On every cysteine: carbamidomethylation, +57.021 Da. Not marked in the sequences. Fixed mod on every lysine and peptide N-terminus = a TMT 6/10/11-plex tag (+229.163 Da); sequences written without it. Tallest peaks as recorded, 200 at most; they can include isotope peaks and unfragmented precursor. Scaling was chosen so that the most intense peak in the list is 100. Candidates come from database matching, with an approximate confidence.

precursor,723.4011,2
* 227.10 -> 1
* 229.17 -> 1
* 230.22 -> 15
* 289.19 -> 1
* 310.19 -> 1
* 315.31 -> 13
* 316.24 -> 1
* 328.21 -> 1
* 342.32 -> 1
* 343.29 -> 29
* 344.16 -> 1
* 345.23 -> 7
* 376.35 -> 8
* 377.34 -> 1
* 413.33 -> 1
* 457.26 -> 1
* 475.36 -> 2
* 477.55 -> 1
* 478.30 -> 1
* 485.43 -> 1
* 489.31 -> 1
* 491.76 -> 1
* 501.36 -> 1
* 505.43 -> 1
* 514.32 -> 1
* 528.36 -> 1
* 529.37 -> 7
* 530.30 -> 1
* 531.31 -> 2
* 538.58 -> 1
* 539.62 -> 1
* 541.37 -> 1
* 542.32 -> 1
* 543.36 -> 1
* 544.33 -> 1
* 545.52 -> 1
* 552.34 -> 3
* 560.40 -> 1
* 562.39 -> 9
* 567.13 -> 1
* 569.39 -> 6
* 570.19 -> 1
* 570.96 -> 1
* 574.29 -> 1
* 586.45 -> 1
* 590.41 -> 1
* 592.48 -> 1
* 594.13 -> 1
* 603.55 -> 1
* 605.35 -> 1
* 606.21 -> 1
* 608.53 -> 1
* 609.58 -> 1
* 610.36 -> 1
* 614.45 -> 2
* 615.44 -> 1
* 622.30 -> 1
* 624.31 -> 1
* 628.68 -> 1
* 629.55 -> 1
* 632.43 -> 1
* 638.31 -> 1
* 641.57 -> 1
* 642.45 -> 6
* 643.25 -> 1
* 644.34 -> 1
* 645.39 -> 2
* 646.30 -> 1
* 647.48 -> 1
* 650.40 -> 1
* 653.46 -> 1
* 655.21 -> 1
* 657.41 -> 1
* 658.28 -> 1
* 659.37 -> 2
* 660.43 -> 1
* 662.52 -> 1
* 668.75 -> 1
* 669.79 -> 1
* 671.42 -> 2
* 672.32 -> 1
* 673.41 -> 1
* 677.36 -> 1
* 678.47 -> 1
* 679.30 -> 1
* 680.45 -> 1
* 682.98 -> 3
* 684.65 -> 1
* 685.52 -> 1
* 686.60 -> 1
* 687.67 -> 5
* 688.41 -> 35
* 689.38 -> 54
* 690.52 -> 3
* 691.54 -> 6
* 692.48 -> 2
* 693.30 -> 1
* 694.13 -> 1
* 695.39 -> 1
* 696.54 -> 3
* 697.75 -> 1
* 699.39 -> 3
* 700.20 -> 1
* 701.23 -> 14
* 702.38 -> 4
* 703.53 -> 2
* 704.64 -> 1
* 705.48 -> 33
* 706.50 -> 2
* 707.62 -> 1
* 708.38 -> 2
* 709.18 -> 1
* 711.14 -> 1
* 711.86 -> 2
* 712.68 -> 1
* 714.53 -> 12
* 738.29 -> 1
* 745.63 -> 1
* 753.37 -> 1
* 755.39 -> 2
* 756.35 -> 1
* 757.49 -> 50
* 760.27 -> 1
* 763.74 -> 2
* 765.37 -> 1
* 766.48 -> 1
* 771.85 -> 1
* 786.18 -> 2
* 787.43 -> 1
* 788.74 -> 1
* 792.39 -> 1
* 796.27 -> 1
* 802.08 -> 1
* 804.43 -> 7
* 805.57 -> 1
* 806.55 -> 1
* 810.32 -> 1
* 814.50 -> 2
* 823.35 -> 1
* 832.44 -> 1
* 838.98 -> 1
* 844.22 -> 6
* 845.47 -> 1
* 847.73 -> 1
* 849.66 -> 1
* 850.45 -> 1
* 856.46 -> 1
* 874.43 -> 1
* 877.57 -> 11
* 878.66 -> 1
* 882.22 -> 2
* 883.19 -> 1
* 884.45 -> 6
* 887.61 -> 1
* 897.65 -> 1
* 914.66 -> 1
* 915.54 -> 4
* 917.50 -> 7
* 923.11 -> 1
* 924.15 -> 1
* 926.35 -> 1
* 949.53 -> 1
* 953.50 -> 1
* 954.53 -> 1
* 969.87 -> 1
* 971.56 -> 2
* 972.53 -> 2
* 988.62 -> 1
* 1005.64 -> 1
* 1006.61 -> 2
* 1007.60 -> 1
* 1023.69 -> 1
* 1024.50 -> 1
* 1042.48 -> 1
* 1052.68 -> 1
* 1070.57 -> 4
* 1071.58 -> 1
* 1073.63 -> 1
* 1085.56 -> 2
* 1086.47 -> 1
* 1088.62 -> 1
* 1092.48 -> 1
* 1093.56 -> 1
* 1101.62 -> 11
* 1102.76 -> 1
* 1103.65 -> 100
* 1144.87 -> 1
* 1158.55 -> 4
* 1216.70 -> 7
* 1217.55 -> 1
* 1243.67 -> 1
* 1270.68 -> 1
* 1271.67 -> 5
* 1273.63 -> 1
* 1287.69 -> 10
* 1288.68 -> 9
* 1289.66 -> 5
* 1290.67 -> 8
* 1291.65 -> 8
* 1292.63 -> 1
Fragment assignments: 345.23 [y(3)+ +GLR]; 689.38 [y(7)+]; 804.43 [y(8)+ +D]; 917.50 [y(9)+ +I]; 1103.65 [y(10)+ +W]; 552.34 [y(10)++]; 343.29 [b(1)+ +I]; 529.37 [b(2)+ +W]; 642.45 [b(3)+ +I]; 757.49 [b(4)+ +D]; 915.54 [b(6)+ +GT]; 1101.62 [b(8)+ +GE]; 1158.55 [b(9)+ +G]; 1271.67 [b(10)+ +L]; 671.42 [y(7)-H2O+]; 315.31 [a(1)+]; 714.53 [precursor-H2O++]; 530.30 [b(2)+ iso1]; 672.32 [y(7)-H2O+ iso1]; 690.52 [y(7)+ iso1]; 805.57 [y(8)+ iso1]; 1102.76 [b(8)+ iso1]
Assignment: IWIDGTGEGLR (99%)
Chemical formula: C62[13C]4H105N16[15N]O19; Theoretical neutral mass: 1444.7877 Da; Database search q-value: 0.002; Neutral mass: 1444.788 Da; Termini: one end was not made by the enzyme; Order not shown by the fragments: G5-T6, G7-E8

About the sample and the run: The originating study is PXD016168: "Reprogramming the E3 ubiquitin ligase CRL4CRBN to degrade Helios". Sample species: Homo sapiens. Conditions of this sample: run type: fraction series; strain: Jurkat; material: cells; health: T-cell acute lymphoblastic leukemia cell line; time: 4 hours; tmt channels: vehicle (DMSO) x3, ALV1 1 µM, ALV2 1 µM; fraction: 3. Digestion was done with trypsin. MS/MS on Orbitrap Fusion Lumos, fragmentation by CID. Low-resolution MS/MS; allow 0.5 m/z on fragment masses.